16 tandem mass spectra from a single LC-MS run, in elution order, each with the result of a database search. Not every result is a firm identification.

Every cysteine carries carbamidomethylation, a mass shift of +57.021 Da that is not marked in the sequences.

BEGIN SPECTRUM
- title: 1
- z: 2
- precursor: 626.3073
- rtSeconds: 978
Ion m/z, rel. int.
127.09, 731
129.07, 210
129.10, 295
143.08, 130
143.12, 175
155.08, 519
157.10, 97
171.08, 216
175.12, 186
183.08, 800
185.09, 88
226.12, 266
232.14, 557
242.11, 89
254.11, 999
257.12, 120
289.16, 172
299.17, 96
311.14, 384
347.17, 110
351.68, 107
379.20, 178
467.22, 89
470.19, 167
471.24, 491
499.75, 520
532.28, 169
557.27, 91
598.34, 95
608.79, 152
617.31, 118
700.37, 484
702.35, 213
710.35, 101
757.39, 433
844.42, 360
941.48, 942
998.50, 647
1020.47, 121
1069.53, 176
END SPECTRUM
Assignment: [Formyl]-GPAGPSGPAGKDGR (85%)
Monoisotopic mass: 1250.6004 Da
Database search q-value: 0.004
From protein: Collagen alpha-2(I) chain (COL1A2, P08123)
Position in protein: 1054-1067
Taxon: Homo sapiens
Assigned peaks:
m/z 129.07: int AG
m/z 155.08: a2
m/z 157.10: int PS-CO
m/z 175.12: y1
m/z 183.08: b2
m/z 185.09: int PS
m/z 226.12: a3
m/z 232.14: y2
m/z 242.11: int GPS
m/z 254.11: b3
m/z 311.14: b4
m/z 347.17: y3
m/z 379.20: y8^2
m/z 467.22: int PAGPSG
m/z 471.24: y10^2
m/z 499.75: y11^2
m/z 532.28: y5
m/z 617.31: precursor-H2O^2
m/z 700.37: y7
m/z 757.39: y8
m/z 844.42: y9
m/z 941.48: y10
m/z 998.50: y11
m/z 1020.47: b12
m/z 1069.53: y12

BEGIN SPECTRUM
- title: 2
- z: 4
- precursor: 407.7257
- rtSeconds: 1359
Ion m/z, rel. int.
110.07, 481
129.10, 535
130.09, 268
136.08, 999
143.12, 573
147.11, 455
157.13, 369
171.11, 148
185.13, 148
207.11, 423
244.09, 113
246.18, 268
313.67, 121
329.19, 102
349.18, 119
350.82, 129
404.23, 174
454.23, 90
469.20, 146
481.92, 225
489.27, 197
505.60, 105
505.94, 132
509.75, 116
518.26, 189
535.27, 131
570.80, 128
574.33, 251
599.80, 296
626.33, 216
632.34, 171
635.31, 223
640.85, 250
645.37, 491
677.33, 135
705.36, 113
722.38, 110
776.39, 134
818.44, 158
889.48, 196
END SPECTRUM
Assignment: unidentified

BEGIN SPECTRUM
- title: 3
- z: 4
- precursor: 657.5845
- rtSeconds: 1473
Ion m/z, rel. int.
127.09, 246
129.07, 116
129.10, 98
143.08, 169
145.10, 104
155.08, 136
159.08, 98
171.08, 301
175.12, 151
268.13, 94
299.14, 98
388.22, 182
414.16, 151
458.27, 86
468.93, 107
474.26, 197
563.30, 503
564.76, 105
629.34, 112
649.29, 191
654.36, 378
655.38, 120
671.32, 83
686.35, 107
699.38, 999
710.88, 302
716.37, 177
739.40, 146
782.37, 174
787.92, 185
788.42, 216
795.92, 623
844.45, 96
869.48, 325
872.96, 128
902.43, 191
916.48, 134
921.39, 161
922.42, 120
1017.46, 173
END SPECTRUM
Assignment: TGPP[Oxidation]GP[Oxidation]SGISGPP[Oxidation]GP[Oxidation]P[Oxidation]GPAGKEGLRGPR (15%); TGP[Oxidation]P[Oxidation]GPSGISGPP[Oxidation]GP[Oxidation]P[Oxidation]GPAGKEGLRGPR (15%)
Assigned peaks (first sequence):
m/z 159.08: b2
m/z 175.12: y1
m/z 268.13: int GPP[Oxidation]
m/z 474.26: y14^3
m/z 563.30: y17^3
m/z 654.36: y13^2
m/z 710.88: y14^2
m/z 739.40: y15^2
m/z 795.92: y16^2
m/z 844.45: y17^2
m/z 872.96: y18^2
m/z 916.48: y19^2
m/z 922.42: b11-H2O

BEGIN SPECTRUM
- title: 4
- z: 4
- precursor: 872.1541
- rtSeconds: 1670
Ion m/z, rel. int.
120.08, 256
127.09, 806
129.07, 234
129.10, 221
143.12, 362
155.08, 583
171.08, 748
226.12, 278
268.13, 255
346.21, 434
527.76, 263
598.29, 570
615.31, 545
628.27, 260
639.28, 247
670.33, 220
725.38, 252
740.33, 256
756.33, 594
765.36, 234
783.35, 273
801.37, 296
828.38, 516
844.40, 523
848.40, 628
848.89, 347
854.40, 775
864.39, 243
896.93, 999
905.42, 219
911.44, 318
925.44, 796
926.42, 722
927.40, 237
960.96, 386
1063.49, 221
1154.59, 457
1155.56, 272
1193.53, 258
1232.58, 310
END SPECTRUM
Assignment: GAP[Oxidation]GDRGEP[Oxidation]GPP[Oxidation]GPAGFAGPP[Oxidation]GADGQPGAKGEPGDAGAK (30%)
Assigned peaks:
m/z 120.08: imm F
m/z 127.09: int GP-CO
m/z 129.07: b2
m/z 129.10: y1-H2O
m/z 155.08: int GP
m/z 171.08: int P[Oxidation]G
m/z 226.12: int QP
m/z 268.13: int P[Oxidation]GP
m/z 346.21: y4
m/z 598.29: y20^3
m/z 615.31: y7
m/z 628.27: int P[Oxidation]GDRGE
m/z 670.33: y15^2
m/z 756.33: b8
m/z 783.35: b17^2
m/z 801.37: y9
m/z 848.40: y19^2
m/z 896.93: y20^2
m/z 925.44: y21^2
m/z 960.96: y22^2
m/z 1154.59: y13
m/z 1193.53: b13

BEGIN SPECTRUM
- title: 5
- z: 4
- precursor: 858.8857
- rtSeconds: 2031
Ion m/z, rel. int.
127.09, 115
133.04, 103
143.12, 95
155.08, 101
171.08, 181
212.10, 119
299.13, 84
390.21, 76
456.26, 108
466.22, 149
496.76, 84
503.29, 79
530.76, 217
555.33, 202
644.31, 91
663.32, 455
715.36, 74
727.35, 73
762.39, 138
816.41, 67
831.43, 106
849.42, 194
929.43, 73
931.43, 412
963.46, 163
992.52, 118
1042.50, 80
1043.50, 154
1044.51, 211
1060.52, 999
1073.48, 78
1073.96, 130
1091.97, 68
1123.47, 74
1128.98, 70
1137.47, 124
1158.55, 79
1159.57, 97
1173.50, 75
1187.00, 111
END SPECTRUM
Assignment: ANK[Methyl]QVCTDINECETGQHNCVPNSVCINTR (85%)
Monoisotopic mass: 3431.5075 Da
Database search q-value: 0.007
From protein: Cartilage oligomeric matrix protein (COMP, P49747)
Position in protein: 173-201
Taxon: Homo sapiens
Assigned peaks:
m/z 133.04: imm C(cam)
m/z 212.10: int PN
m/z 299.13: int PNS
m/z 390.21: y3
m/z 456.26: b4
m/z 466.22: b8^2
m/z 503.29: y4
m/z 530.76: y9^2
m/z 555.33: b5
m/z 644.31: b11^2
m/z 663.32: y5
m/z 715.36: b6
m/z 762.39: y6
m/z 816.41: b7
m/z 831.43: y7-H2O
m/z 849.42: y7
m/z 931.43: b8
m/z 963.46: y8
m/z 1042.50: y9-H2O
m/z 1043.50: y9-NH3
m/z 1044.51: b9
m/z 1060.52: y9
m/z 1073.48: y18^2
m/z 1137.47: b19^2
m/z 1158.55: b10
m/z 1187.00: b20^2

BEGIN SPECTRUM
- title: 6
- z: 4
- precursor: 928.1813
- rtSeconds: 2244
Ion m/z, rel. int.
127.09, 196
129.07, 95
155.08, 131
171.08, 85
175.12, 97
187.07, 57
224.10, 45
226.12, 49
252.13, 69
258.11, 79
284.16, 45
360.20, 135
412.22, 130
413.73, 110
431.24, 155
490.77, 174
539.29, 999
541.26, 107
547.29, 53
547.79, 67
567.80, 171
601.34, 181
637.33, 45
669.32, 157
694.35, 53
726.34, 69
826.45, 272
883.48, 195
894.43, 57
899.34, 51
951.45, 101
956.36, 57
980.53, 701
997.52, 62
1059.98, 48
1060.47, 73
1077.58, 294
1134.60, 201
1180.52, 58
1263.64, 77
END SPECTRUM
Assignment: no peptide assigned

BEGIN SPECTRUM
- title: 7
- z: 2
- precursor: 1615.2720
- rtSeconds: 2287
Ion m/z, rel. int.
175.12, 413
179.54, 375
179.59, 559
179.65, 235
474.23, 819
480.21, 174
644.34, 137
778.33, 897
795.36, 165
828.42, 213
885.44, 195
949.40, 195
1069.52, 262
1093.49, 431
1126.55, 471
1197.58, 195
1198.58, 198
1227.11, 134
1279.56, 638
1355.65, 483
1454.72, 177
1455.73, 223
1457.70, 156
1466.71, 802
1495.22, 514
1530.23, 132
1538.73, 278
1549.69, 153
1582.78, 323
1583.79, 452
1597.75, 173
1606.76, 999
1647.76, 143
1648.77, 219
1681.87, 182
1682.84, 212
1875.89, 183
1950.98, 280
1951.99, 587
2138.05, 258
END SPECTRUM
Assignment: unknown

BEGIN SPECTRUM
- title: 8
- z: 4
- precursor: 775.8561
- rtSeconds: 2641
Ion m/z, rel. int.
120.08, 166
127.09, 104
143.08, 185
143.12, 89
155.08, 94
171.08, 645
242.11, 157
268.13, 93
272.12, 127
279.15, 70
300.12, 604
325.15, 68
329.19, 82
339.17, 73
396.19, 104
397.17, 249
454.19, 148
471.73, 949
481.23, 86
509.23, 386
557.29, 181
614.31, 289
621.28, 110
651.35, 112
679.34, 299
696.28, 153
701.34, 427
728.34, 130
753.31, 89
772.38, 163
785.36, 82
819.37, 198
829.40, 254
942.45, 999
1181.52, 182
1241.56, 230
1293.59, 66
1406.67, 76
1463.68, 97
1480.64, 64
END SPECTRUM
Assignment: GLP[Oxidation]GPP[Oxidation]GAP[Oxidation]GPQGFQGPP[Oxidation]GEP[Oxidation]GEP[Oxidation]GASGPMGPR (35%)
Assigned peaks:
m/z 120.08: imm F
m/z 127.09: int GP-CO
m/z 143.08: int P[Oxidation]G-CO
m/z 143.12: a2
m/z 155.08: int GP
m/z 171.08: int P[Oxidation]G
m/z 242.11: int P[Oxidation]GA
m/z 268.13: int P[Oxidation]GP
m/z 279.15: y5^2
m/z 300.12: int P[Oxidation]GE
m/z 325.15: int GPP[Oxidation]G
m/z 329.19: y3
m/z 339.17: int PP[Oxidation]GA
m/z 396.19: int P[Oxidation]GPQ
m/z 397.17: int PP[Oxidation]GE
m/z 471.73: y10^2
m/z 509.23: int P[Oxidation]GPP[Oxidation]GA
m/z 557.29: y5
m/z 614.31: y6
m/z 621.28: y13^2
m/z 651.35: a8
m/z 679.34: b8
m/z 701.34: y7
m/z 772.38: y8
m/z 819.37: y17^2
m/z 829.40: y9
m/z 942.45: y10
m/z 1241.56: y13
m/z 1406.67: b15
m/z 1463.68: b16

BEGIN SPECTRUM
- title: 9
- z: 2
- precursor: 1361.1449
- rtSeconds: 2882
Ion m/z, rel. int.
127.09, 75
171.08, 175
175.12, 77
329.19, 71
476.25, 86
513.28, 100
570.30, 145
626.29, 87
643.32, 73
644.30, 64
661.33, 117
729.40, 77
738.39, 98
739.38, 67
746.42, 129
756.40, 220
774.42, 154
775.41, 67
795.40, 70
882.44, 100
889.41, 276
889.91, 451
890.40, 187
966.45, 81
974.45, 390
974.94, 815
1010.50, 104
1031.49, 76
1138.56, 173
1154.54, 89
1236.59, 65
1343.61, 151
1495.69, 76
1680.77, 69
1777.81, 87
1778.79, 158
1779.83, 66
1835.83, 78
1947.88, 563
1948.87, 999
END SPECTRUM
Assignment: GFTGLQGLP[Oxidation]GPP[Oxidation]GP[Oxidation]SGDQGASGPAGPSGPR (30%); GFTGLQGLP[Oxidation]GP[Oxidation]P[Oxidation]GPSGDQGASGPAGPSGPR (10%)
Assigned peaks (first sequence):
m/z 171.08: int P[Oxidation]G
m/z 175.12: y1
m/z 329.19: y3
m/z 476.25: b5
m/z 513.28: y5
m/z 570.30: y6
m/z 643.32: b7-H2O
m/z 644.30: b7-NH3
m/z 661.33: b7
m/z 738.39: y8
m/z 746.42: a8
m/z 756.40: b8-H2O
m/z 774.42: b8
m/z 795.40: y9
m/z 882.44: y10
m/z 889.41: y20^2
m/z 889.91: y20^2+i
m/z 974.45: y22^2
m/z 974.94: y22^2+i
m/z 1010.50: y12
m/z 1138.56: y13
m/z 1680.77: y19
m/z 1777.81: y20
m/z 1947.88: y22
m/z 1948.87: y22+i

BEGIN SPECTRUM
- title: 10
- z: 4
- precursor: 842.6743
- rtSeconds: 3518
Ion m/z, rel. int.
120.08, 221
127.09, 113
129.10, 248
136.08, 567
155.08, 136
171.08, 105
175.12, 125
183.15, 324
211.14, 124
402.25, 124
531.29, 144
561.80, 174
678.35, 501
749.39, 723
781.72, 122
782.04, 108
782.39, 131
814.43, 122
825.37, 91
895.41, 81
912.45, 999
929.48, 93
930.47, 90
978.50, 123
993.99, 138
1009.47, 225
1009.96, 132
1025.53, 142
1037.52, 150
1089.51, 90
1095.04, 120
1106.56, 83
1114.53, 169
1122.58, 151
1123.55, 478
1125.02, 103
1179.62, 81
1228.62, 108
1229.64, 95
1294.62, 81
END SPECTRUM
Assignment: KTAFQISMAKPRPNSAEESN[Deamidated]GPIYAFENLR (90%)
Monoisotopic mass: 3366.6667 Da
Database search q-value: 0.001
From protein: Cartilage intermediate layer protein 1 (CILP, O75339)
Position in protein: 871-900
Taxon: Homo sapiens
Assigned peaks:
m/z 120.08: imm F
m/z 127.09: int GP-CO
m/z 136.08: imm Y
m/z 155.08: int GP
m/z 175.12: y1
m/z 183.15: int PI-CO
m/z 211.14: int PI
m/z 402.25: y3
m/z 531.29: y4
m/z 561.80: y9^2
m/z 678.35: y5
m/z 749.39: y6
m/z 781.72: b22^3
m/z 895.41: y7-NH3
m/z 912.45: y7
m/z 929.48: b17^2
m/z 978.50: b9
m/z 993.99: b18^2
m/z 1025.53: y8
m/z 1037.52: b19^2
m/z 1095.04: b20^2
m/z 1114.53: b21-H2O^2
m/z 1122.58: y9
m/z 1123.55: b21^2
m/z 1179.62: y10
m/z 1228.62: b23^2
m/z 1294.62: y11

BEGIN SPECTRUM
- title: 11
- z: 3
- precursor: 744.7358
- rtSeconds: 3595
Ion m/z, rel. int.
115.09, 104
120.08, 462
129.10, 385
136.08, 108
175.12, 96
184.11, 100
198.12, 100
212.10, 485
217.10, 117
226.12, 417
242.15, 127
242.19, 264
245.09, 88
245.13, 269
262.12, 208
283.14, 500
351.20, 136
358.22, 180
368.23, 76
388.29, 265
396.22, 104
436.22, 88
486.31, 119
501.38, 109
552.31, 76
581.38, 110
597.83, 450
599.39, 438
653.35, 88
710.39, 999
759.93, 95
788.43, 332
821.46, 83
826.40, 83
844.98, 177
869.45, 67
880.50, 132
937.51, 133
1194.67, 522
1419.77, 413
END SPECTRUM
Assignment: FNPNAIGVPQPYLNK[Methyl]LNYR (80%)
Assigned peaks:
m/z 120.08: imm F
m/z 136.08: imm Y
m/z 175.12: y1
m/z 184.11: int NP-CO
m/z 198.12: int PQ-CO
m/z 212.10: int NP
m/z 226.12: int PQ
m/z 242.15: int AIG
m/z 245.09: b2-NH3
m/z 262.12: b2
m/z 283.14: int PNA
m/z 396.22: int PNAI
m/z 552.31: int PNAIGV
m/z 597.83: y9^2
m/z 653.35: y10-NH3^2
m/z 710.39: y11^2
m/z 759.93: y12^2
m/z 788.43: y13^2
m/z 821.46: y6
m/z 844.98: y14^2
m/z 880.50: y15^2
m/z 937.51: y16^2
m/z 1194.67: y9
m/z 1419.77: y11

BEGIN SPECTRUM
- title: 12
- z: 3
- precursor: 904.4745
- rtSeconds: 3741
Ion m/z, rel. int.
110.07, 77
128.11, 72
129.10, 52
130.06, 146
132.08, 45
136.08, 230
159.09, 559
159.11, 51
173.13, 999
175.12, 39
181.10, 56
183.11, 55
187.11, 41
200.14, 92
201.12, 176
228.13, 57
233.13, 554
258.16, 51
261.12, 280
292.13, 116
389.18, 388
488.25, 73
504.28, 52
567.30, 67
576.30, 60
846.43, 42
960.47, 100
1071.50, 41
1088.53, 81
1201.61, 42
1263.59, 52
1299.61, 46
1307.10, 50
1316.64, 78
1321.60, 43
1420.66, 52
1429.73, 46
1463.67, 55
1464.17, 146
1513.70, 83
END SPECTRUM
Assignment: no reliable match

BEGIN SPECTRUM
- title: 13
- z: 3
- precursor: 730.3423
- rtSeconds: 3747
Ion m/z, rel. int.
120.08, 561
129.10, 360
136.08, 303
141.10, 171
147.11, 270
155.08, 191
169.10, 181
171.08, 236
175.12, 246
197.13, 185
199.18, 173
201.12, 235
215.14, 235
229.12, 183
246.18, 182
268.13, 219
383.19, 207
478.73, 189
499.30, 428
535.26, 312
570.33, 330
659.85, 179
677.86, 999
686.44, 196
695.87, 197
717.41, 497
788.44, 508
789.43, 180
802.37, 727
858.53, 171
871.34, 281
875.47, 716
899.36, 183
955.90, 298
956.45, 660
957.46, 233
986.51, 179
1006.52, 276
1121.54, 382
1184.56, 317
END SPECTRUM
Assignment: unassigned

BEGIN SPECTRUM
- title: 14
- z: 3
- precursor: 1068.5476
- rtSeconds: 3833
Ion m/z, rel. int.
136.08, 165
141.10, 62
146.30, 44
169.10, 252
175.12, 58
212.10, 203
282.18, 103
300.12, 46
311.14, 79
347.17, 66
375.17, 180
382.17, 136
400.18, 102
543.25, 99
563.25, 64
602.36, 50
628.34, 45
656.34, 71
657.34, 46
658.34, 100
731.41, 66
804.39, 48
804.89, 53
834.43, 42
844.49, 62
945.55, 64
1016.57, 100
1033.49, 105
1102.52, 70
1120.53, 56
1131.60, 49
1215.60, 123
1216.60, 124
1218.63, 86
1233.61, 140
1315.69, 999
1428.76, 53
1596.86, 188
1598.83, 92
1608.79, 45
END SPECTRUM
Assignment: [Formyl]-VNSAYQDKVSLPNYPAIPSDATLEVQSLR (90%)
Monoisotopic mass: 3202.6146 Da
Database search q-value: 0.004
From protein: Aggrecan core protein (ACAN, P16112)
Position in protein: 96-124
Taxon: Homo sapiens
Assigned peaks:
m/z 136.08: imm Y
m/z 141.10: int PA-CO
m/z 169.10: int PA
m/z 175.12: y1
m/z 212.10: int PN
m/z 282.18: int PAI
m/z 300.12: int PSD
m/z 311.14: b3-H2O
m/z 375.17: int PNY
m/z 382.17: b4-H2O
m/z 400.18: b4
m/z 543.25: int PNYPA
m/z 563.25: b5
m/z 602.36: y5
m/z 656.34: int PNYPAI
m/z 658.34: y12^2
m/z 731.41: y6
m/z 804.39: b14^2
m/z 804.89: b14^2+i
m/z 844.49: y7
m/z 1016.57: y9
m/z 1033.49: b9
m/z 1102.52: b10-H2O
m/z 1120.53: b10
m/z 1131.60: y10
m/z 1215.60: b11-H2O
m/z 1216.60: b11-NH3
m/z 1218.63: y11
m/z 1233.61: b11
m/z 1315.69: y12
m/z 1428.76: y13
m/z 1596.86: y15

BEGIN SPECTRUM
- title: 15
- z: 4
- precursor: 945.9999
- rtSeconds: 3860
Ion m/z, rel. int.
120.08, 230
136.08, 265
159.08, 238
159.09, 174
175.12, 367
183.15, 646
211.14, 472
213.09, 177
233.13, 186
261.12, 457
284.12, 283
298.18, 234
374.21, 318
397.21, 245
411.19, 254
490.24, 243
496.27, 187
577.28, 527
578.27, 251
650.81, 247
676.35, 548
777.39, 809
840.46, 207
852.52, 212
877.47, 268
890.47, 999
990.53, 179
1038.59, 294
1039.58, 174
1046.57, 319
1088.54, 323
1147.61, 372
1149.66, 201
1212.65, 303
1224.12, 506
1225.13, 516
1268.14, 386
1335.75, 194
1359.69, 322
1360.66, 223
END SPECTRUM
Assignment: DAPIVN[Deamidated]KVVTPLSPPTNLHLEANPDTGVLTVSWER (70%)
Assigned peaks:
m/z 159.08: a2
m/z 159.09: imm W
m/z 175.12: y1
m/z 183.15: int PI-CO
m/z 211.14: int PI
m/z 213.09: int PD
m/z 284.12: b3
m/z 298.18: int VTP
m/z 397.21: b4
m/z 490.24: y3
m/z 496.27: b5
m/z 577.28: y4
m/z 676.35: y5
m/z 777.39: y6
m/z 840.46: b24^3
m/z 890.47: y7
m/z 1038.59: b10
m/z 1046.57: y9
m/z 1147.61: y10
m/z 1335.75: b13
m/z 1359.69: y12

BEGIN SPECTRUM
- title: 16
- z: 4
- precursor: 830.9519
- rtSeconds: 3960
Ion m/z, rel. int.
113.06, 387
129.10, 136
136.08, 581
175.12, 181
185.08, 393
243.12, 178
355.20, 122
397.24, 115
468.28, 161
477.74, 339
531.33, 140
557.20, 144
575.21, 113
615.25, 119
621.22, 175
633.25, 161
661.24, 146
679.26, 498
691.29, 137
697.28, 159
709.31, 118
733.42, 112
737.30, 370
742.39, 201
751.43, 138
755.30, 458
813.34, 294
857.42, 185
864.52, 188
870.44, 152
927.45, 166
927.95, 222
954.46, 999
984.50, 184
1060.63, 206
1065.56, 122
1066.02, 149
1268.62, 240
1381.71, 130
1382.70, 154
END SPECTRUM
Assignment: LPSGLPVSLLTLYLDN[Deamidated]NKISNIPDEYFKR (45%); LPSGLPVSLLTLYLDNN[Deamidated]KISNIPDEYFKR (40%)
From protein: Lumican (LUM, P51884)
Position in protein: 199-227
Taxon: Homo sapiens
Assigned peaks (first sequence):
m/z 136.08: imm Y
m/z 175.12: y1
m/z 355.20: b4
m/z 397.24: int LPVS
m/z 468.28: b5
m/z 477.74: y7^2
m/z 733.42: b8-H2O
m/z 742.39: y5
m/z 751.43: b8
m/z 857.42: y6
m/z 864.52: b9
m/z 927.45: y15^2
m/z 927.95: y15^2+i
m/z 954.46: y7
m/z 1060.63: b11-H2O
m/z 1268.62: y10
m/z 1381.71: y11
m/z 1382.70: y11+i

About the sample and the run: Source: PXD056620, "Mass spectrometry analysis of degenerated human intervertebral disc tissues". The sample material stems from Homo sapiens. Degenerated human intervertebral disc tissues from patients undergoing surgery for low back pain were graded histologically as mild or severe degeneration. Label-free proteomics compared protein abundance between the two groups, with matched plasma also analysed. FFPE sections lysed in SDS/TEAB, sonicated, S-Trap trypsin digestion, R3 desalting; nanoLC (UltiMate 3000) on Q Exactive HF Orbitrap, DDA, label-free. Experimental condition: material: intervertebral disc; clinical group: degenerative disc disease. enzyme=trypsin. Fragmentation by HCD; spectra measured on Q Exactive HF.